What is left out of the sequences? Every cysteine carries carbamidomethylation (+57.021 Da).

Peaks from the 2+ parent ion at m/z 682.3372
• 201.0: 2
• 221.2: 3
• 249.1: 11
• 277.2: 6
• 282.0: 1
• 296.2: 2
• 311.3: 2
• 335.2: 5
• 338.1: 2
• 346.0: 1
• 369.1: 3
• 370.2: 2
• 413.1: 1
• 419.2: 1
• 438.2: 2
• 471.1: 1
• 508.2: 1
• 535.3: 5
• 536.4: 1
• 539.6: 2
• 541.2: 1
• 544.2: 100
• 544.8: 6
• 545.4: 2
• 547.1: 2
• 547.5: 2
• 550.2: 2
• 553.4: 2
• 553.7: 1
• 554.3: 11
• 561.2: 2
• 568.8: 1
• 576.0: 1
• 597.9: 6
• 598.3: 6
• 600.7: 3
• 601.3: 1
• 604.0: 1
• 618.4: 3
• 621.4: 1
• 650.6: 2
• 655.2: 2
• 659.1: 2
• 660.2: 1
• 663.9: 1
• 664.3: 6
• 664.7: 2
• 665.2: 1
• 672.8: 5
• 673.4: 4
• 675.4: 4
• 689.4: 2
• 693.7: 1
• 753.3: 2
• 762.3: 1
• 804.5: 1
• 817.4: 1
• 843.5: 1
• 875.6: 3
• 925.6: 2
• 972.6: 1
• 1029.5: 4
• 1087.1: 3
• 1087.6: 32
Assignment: YIPDAEKPDTSK [99%]
Modified residues: none | Matched intensity: 60% | Cleavages seen: 4 of 11 | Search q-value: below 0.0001 | Source protein: L-type lectin-like domain-containing protein (AB1Y20_006791, A0AB34J1P1) | Protein positions: 180-191 | Species: Prymnesium parvum | Measured neutral mass: 1362.660 Da
Annotation: 249.1 -> a2, 277.2 -> b2, 335.2 -> y3, 438.2 -> y8(2+), 535.3 -> y10-H2O(2+), 544.2 -> y10(2+), 673.4 -> p-H2O(2+), 675.4 -> y6, 875.6 -> y8, 1029.5 -> b9, 1087.6 -> y10

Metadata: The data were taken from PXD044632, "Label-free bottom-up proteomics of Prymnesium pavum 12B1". Sample organism: Prymnesium parvum. Sample details: strain: 12B1; material: lyophilized cell pellet; extract: tryptic peptides (urea/SDS lysate). Cleavage enzyme: trypsin. Acquisition: CID on Orbitrap Fusion. Fragment m/z values are accurate only to about 0.5.